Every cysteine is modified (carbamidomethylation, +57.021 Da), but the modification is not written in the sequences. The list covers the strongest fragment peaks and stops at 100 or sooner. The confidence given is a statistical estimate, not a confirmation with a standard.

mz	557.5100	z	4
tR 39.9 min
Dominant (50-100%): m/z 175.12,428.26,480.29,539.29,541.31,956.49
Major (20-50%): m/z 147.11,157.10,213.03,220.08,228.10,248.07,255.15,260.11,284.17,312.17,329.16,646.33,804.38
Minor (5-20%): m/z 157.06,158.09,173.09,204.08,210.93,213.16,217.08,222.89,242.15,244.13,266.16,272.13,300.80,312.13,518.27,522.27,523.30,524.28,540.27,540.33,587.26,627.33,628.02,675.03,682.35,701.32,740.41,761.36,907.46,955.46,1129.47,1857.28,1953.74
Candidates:
1. SCAGMIPQHNHSPQSDPVHK, probability 0.90
Calculated mass: 2226.0059 Da
Share of listed intensity explained: 25%
Backbone bonds with an ion: 7 of 19
Organism: Rattus norvegicus
Measured neutral mass: 2226.011 Da
Residues whose order the peaks leave open: S1-C2, A3-I6, P7-S12, P13-Q14, S15-D16, P17-V18
Ion assignments:
480.29,y4
248.07,b2
260.11,internal-AGM
804.38,y14(2+)
147.11,y1
284.17,y2
220.08,a2
907.46,y8
682.35,y6
266.16,y2-18

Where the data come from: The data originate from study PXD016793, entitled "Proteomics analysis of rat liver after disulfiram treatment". The sample material stems from Rattus norvegicus. Experimental condition: strain: Sprague-Dawley; material: liver; treatment: none (standard diet alone); dose: 0 mg/kg body weight; medium: standard diet; time: 12 weeks. The digest was prepared with trypsin. Setup: Q Exactive, HCD.